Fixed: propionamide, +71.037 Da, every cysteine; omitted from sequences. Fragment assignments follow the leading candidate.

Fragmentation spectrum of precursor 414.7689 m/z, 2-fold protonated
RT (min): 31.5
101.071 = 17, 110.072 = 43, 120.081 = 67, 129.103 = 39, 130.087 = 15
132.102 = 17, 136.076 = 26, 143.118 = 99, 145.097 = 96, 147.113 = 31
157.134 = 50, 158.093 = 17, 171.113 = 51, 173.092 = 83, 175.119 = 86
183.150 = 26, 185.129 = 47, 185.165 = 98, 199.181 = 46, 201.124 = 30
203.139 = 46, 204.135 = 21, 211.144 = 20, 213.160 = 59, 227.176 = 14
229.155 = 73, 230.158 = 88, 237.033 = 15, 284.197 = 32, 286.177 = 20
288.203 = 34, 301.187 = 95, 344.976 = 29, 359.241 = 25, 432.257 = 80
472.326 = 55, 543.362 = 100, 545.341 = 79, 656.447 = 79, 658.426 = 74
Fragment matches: [(175.119, "y1 +R"), (288.203, "y2 +L"), (359.241, "y3 +A"), (472.326, "y4 +I"), (543.362, "y5 +A"), (656.447, "y6 +L"), (173.092, "b2 +TA"), (286.177, "b3 +L"), (158.093, "y1-NH3"), (145.097, "a2")]
Interpretation: TALAIALR
Estimated probability: 0.50
Other candidates: TALALALR (confidence 0.50)
Mass alone cannot separate the I and L versions.

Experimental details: The digest was prepared with trypsin. Source instrument: Q Exactive.